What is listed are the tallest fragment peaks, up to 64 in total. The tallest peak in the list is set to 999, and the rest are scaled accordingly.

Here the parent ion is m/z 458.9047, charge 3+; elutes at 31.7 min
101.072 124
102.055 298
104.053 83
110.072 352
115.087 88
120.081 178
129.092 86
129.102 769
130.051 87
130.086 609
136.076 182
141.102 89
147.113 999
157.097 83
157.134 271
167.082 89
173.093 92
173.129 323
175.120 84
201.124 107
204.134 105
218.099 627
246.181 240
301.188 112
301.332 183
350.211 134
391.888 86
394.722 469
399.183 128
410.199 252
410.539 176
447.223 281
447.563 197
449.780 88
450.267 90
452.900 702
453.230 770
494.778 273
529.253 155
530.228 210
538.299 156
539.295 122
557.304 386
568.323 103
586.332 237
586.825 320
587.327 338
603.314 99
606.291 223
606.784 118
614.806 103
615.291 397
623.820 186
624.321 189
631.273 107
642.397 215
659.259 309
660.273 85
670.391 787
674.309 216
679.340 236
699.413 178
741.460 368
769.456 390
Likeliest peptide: QMRMELERPGK
Probability correct: 0.99
Formula: C56H99N19O17S2 | Intensity explained: 42% | Backbone bonds with an ion: 6 of 10 | From protein: Fibrinogen alpha chain (Fga, E9PV24) | Taxon: Mus musculus | Measured neutral mass: 1373.692 Da
Ions assigned: 147.113 is y1, 453.230 is p-NH3+++, 129.102 is y1-H2O, 452.900 is p-H2O+++, 130.086 is y1-NH3, 659.259 is b5-NH3, 102.055 is imm E, 586.332 is y5, 606.291 is b10-NH3++, 530.228 is b4-NH3, 624.321 is y10++ 13C, 623.820 is y10++, 699.413 is y6, 529.253 is b8-NH3++, 350.211 is y6++, 399.183 is b3-NH3, 101.072 is a1, 301.188 is y3, 204.134 is y2, 614.806 is b10++, 568.323 is y5-H2O, 104.053 is imm M

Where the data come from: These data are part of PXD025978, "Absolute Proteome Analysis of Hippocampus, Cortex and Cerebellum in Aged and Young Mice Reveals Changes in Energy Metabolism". Organism: Mus musculus. Sample conditions: strain: C57BL/10J; extract: SDS lysate, MED FASP LysC and trypsin digest. Proteins were proteolysed with trypsin. Instrument: Q Exactive HF, HCD.